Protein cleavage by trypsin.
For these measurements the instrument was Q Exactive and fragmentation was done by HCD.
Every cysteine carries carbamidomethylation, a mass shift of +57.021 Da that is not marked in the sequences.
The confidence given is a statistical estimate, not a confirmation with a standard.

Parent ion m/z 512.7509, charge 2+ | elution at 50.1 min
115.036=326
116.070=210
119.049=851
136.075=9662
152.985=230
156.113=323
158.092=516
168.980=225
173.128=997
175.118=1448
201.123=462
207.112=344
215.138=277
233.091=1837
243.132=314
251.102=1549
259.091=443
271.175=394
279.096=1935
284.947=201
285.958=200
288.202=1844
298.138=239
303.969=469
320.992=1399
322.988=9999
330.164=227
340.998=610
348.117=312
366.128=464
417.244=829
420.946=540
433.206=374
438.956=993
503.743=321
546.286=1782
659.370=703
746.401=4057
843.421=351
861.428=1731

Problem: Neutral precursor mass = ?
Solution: M = (m/z − 1.00728) × 2 = 1023.487 Da.

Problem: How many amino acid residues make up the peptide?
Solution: A total of 8 residues.

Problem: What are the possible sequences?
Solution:
  YDSLEEIR (confidence 0.99)

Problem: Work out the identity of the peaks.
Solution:
  136.08 Y immonium
  158.09 y1-NH3+
  173.13 SL-CO internal
  175.12 y1+
  201.12 SL internal
  215.14 LE-CO internal
  243.13 LE internal
  251.10 a2+
  259.09 EE internal
  271.18 y2-NH3+
  279.10 b2+
  288.20 y2+
  330.16 SLE internal
  348.12 b3-H2O+
  366.13 b3+
  417.24 y3+
  503.74 prec-H2O++
  546.29 y4+
  659.37 y5+
  746.40 y6+
  843.42 y7-H2O+
  861.43 y7+